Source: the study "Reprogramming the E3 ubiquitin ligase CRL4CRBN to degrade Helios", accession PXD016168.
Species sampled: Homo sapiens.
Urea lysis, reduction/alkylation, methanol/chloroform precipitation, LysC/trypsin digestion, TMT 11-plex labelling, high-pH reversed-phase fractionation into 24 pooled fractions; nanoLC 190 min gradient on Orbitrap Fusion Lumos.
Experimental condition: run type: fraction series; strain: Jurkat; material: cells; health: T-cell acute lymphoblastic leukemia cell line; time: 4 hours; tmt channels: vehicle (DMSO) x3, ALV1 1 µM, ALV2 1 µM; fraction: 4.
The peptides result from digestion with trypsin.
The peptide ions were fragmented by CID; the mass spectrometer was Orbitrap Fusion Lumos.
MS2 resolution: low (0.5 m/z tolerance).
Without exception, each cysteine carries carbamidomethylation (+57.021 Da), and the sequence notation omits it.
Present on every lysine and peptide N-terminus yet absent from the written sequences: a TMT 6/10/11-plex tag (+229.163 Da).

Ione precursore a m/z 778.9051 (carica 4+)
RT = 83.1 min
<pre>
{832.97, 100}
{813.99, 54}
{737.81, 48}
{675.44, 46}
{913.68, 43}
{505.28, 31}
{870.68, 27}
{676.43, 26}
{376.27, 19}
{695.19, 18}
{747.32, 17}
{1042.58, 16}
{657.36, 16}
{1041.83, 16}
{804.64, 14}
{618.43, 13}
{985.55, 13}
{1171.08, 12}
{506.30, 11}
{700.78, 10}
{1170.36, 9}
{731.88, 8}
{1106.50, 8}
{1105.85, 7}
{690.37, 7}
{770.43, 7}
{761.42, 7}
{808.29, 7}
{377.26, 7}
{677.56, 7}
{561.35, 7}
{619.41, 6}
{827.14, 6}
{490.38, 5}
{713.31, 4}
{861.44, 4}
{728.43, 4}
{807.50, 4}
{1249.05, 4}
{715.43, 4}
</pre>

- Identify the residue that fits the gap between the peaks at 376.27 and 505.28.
  The spacing comes out at 129.01. That corresponds to glutamate (E), residue mass 129.04.

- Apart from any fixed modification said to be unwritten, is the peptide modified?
  Nope.

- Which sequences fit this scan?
  NLEEGHSSTVAAHYNELQEVGLEK
Est. probability: 99%

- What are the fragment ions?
  376.27 is y(1) | 505.28 is y(2) | 618.43 is y(3) | 675.44 is y(4) | 1171.08 is y(19) 2+ | 715.43 is b(4) | 713.31 is b(12) 2+ | 1041.83 is b(17) 2+ | 1105.85 is b(18) 2+ | 737.81 is b(18) 3+ | 1170.36 is b(19) 2+ | 657.36 is y(4)-H2O or b(16) 3+ | 377.26 is y(1) isotope | 506.30 is y(2) isotope | 619.41 is y(3) isotope | 676.43 is y(4) isotope

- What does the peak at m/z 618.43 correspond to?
  m/z 618.43 represents y(3), namely the last 3 residues (LEK), charge 1+.

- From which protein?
  mRNA cap guanine-N(7) methyltransferase (RNMT, O43148), residues 140 to 163.

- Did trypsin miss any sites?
  No.

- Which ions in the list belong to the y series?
  y1, y2, y3, y4 and y19.